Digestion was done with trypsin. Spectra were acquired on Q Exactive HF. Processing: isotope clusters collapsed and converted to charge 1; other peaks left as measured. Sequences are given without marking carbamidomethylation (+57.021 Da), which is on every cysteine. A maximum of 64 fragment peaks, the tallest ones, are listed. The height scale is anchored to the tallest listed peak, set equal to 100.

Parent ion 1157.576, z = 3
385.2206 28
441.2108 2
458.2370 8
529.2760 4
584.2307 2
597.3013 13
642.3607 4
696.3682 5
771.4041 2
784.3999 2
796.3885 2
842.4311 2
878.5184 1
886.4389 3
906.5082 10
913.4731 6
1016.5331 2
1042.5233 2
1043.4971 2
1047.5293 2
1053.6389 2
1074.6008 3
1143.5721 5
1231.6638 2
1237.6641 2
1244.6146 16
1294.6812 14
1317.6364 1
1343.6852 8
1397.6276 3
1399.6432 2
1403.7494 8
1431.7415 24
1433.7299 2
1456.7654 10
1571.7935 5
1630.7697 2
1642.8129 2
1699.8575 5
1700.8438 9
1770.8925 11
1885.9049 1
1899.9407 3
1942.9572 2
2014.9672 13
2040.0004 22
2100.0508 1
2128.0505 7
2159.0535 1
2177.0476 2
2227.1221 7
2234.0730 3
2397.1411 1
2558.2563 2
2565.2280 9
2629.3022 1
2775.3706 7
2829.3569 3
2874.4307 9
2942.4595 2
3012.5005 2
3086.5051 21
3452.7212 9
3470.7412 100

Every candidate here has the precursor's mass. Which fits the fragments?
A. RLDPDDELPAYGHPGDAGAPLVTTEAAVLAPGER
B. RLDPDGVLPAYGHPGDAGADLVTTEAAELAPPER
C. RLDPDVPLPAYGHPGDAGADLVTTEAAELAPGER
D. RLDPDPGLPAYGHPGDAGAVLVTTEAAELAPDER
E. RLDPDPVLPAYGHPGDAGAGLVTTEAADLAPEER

C fits best. Count the b and y ions that match: 9 for A, 5 for B, 42 for C, 4 for D and 23 for E.

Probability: 0.99
Assignments:
m/z 458.2370: y4
m/z 529.2760: y5
m/z 642.3607: y6
m/z 771.4041: y7
m/z 842.4311: y8
m/z 913.4731: y9
m/z 1042.5233: y10
m/z 1143.5721: y11
m/z 1244.6146: y12
m/z 1343.6852: y13
m/z 1456.7654: y14
m/z 1571.7935: y15
m/z 1699.8575: y17
m/z 1770.8925: y18
m/z 1885.9049: y19
m/z 1942.9572: y20
m/z 2040.0004: y21
m/z 2177.0476: y22
m/z 2234.0730: y23
m/z 2397.1411: y24
m/z 2565.2280: y26
m/z 2775.3706: y28
m/z 2874.4307: y29
m/z 3086.5051: y31
m/z 385.2206: b3
m/z 597.3013: b5
m/z 696.3682: b6
m/z 906.5082: b8
m/z 1074.6008: b10
m/z 1237.6641: b11
m/z 1294.6812: b12
m/z 1431.7415: b13
m/z 1700.8438: b16
m/z 886.4389: b17^2
m/z 1899.9407: b19
m/z 2014.9672: b20
m/z 2128.0505: b21
m/z 2227.1221: b22
m/z 2558.2563: b25
m/z 2629.3022: b26
m/z 2829.3569: b28
m/z 2942.4595: b29
m/z 441.2108: y4-NH3
m/z 2159.0535: y22-H2O
m/z 784.3999: b15-H2O^2
m/z 1403.7494: a13
m/z 2100.0508: a21
m/z 3470.7412: prec